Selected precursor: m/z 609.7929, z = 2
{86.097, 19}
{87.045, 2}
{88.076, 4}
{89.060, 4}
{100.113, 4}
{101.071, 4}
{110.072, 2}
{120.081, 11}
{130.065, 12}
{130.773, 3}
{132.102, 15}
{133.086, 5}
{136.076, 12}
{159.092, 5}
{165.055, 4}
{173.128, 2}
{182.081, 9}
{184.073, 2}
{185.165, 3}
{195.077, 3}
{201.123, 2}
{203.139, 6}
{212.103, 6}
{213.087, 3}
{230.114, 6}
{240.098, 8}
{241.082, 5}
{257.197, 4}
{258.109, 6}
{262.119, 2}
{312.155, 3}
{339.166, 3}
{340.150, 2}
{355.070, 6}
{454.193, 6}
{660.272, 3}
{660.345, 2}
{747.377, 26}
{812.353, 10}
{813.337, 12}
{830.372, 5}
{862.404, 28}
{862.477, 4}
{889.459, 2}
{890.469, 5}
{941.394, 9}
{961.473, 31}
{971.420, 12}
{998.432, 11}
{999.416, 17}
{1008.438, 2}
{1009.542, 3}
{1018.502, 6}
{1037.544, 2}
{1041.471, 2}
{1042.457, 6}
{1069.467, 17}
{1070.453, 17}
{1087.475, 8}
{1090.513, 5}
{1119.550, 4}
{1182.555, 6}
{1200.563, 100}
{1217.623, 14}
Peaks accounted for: y1 +L at 132.10, y2 +A at 203.14, y5 +RDW at 660.35, y6 +S at 747.38, y7 +D at 862.40, y8 +V at 961.47, y9 +E at 1090.51, b2 +QE at 258.11, b7 at 830.37, b9 +WA at 1087.48, b2-H2O at 240.10, b2-NH3 at 241.08, b3-H2O at 339.17, b3-NH3 at 340.15, b4-H2O at 454.19, b7-H2O at 812.35, b7-NH3 at 813.34, b8-H2O at 998.43, b8-NH3 at 999.42, b9-H2O at 1069.47, b9-NH3 at 1070.45, a1 at 101.07, a2 at 230.11, imm. L/I at 86.10, imm. W at 159.09
Assignment: QEVDSRDWAL, probability 99%
PTMs: none | Chemical formula: C52H79N15O19 | Calculated monoisotopic mass: 1217.5677 Da | Error: +2.9 ppm | Bonds covered: 8 of 9 | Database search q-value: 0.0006 | Observed mass: 1217.571 Da | Residues the ladder does not order: R6-D7
Apparently also in the isolation window: VTEIRQYFY (2+), giving y1 at 182.08, b2 at 201.12, y6 at 889.46, b7 at 890.47, y7 at 1018.50, b8 at 1037.54, y8 at 1119.55

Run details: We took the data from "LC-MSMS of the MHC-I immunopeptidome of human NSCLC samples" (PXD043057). The sample material stems from Homo sapiens. Sample conditions: material: lung tumor tissue; clinical group: non-small cell lung carcinoma; extract: MHC class I immunoprecipitation (W6/32), eluted peptides. The peptides under study were measured in the absence of a protease digestion step. Spectrometer: orbitrap.